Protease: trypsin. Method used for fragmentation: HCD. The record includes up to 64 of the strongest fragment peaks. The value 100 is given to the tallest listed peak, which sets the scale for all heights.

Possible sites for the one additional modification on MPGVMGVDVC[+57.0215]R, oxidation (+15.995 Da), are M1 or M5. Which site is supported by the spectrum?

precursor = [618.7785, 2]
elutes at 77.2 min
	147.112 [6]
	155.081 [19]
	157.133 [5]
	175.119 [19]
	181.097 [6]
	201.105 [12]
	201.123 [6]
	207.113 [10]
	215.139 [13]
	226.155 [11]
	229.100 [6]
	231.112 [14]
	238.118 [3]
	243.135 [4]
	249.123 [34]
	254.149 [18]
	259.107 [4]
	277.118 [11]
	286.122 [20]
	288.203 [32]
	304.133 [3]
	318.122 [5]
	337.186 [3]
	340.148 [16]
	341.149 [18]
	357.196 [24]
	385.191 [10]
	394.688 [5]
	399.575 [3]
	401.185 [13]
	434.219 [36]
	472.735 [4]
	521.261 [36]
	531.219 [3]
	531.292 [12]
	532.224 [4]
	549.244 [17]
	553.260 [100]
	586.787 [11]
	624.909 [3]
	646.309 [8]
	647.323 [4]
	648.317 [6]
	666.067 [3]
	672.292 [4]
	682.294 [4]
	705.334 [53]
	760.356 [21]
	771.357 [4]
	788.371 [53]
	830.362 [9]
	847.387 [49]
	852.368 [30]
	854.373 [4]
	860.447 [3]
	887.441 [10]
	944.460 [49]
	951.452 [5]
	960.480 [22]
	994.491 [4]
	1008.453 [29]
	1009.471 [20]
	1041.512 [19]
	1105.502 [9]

y10(2+) at 553.260, y7 at 852.368 and y9 at 1008.453 can be explained by M5 but not by M1. The modified residue is M5: MPGVM[+15.9949]GVDVC[+57.0215]R.

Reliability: near certain, 99%
Labelled peaks:
ion	m/z
y1	175.119
y3	434.219
y4	549.244
y5	648.317
y6	705.334
y7	852.368
y9	1008.453
y10	1105.502
y10(2+)	553.260
b2	229.100
b3	286.122
b4	385.191
b5	532.224
y2-NH3	318.122
y7-CH4SO	788.371
y8-CH4SO	887.441
y9-CH4SO	944.460
y10-CH4SO	1041.512
y10-CH4SO(2+)	521.261
a2	201.105
a4	357.196
int PGV	254.149
int GVM[+15.9949]	304.133
int PGVM[+15.9949]	401.185
Further peaks fit a co-eluting peptide: EFLSNDQDIR [z=2] - b2 277.118, y2 288.203, y4 531.292, y6 760.356, y7 847.387, y8 960.480